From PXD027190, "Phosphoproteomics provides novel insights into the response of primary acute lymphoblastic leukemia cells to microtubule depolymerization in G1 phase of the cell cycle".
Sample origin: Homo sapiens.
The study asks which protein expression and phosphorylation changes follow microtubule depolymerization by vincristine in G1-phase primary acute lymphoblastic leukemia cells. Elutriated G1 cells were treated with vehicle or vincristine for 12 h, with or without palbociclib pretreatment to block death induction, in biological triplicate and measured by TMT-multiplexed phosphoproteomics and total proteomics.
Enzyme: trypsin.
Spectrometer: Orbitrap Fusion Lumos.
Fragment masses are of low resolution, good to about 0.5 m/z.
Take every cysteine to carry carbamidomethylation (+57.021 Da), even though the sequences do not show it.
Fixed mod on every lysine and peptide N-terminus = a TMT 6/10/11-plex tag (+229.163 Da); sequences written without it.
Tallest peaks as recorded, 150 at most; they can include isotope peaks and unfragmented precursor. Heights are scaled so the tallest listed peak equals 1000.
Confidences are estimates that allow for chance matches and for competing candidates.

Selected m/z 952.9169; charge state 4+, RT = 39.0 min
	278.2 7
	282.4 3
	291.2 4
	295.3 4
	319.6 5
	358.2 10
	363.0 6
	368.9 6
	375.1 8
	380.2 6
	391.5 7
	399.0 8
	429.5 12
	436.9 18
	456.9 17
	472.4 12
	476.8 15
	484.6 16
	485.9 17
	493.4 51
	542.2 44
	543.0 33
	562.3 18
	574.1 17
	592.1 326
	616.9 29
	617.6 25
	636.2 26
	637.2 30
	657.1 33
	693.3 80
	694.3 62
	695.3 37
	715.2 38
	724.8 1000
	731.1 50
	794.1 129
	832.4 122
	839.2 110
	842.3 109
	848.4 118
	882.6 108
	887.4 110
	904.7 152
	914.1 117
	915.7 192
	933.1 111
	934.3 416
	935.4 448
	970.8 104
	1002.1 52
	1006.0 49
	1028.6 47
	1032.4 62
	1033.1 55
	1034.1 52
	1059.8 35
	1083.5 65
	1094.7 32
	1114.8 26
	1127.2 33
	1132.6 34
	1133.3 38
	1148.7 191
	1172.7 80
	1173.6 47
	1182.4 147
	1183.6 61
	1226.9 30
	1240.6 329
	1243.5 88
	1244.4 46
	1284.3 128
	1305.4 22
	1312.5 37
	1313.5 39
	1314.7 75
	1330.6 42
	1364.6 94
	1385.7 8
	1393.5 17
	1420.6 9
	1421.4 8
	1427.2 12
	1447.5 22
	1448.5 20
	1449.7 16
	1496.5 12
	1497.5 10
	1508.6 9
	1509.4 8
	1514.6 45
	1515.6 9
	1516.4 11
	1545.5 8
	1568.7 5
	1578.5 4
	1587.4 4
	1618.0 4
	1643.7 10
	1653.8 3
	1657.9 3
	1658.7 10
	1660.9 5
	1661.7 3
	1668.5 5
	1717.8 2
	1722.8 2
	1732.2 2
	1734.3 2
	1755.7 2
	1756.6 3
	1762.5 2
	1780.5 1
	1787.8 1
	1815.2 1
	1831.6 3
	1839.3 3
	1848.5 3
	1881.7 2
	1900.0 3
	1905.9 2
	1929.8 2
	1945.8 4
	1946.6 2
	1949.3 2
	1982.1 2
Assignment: QASTGS[Phospho]ELCSPSPGSGSFGEEPPAPQYTGPFCGR
Conf.: moderate
Runners-up: QAS[Phospho]TGSELCSPSPGSGSFGEEPPAPQYTGPFCGR, very low
The fragments leave the site open.
Protein match: SAM and SH3 domain-containing protein 3 (SASH3, O75995)
Marked peaks, taking the likeliest candidate:
636.2  y5
693.3  y6
794.1  y7
1182.4  y10
592.1  y10(2+)
1447.5  y13
724.8  y13(2+)
1083.5  b8
1243.5  b9
1330.6  b10
1514.6  b12
1312.5  b10-H2O
1132.6  b21-H3PO4(2+)
1244.4  b9+i
1448.5  y13+i
1515.6  b12+i